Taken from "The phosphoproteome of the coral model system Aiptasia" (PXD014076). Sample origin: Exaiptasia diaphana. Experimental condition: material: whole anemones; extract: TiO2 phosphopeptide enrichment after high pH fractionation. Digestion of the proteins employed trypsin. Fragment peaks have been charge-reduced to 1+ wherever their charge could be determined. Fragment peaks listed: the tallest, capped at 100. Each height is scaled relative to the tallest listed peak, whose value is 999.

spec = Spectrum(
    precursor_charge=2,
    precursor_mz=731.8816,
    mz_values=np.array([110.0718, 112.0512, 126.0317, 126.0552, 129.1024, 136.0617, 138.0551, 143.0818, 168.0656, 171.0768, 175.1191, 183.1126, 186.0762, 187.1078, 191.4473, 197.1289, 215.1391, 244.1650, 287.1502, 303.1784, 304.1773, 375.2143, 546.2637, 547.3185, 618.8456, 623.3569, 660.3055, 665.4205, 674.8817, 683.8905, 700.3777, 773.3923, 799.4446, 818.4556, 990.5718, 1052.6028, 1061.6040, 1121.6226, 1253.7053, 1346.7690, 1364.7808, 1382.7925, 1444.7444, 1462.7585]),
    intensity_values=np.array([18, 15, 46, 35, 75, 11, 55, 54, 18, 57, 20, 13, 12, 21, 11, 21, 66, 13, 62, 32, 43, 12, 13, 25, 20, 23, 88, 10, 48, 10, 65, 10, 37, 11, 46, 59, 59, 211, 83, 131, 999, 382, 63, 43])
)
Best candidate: FRAPVEVPRS[Phospho]PK 99%
PTMs: phosphorylation on S10; Error: -0.5 ppm; Intensity explained: 23%; Backbone bonds with an ion: 6 of 11; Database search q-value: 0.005; Protein: Acetyl-CoA carboxylase (A0A913XDL4); Position in protein: 1110-1121; Taxon: Exaiptasia diaphana; Order not shown by the fragments: F1-R2, P4-E6, P8-R9, P11-K12
Labelled peaks:
mz,ion
244.1650,y2
304.1773,b2
375.2143,b3
700.3777,b6
799.4446,b7
1052.6028,b9
129.1024,y1-H2O
990.5718,y9-H3PO4
1061.6040,y10-H3PO4
287.1502,b2-NH3
1121.6226,b10-H3PO4
1462.7585,precursor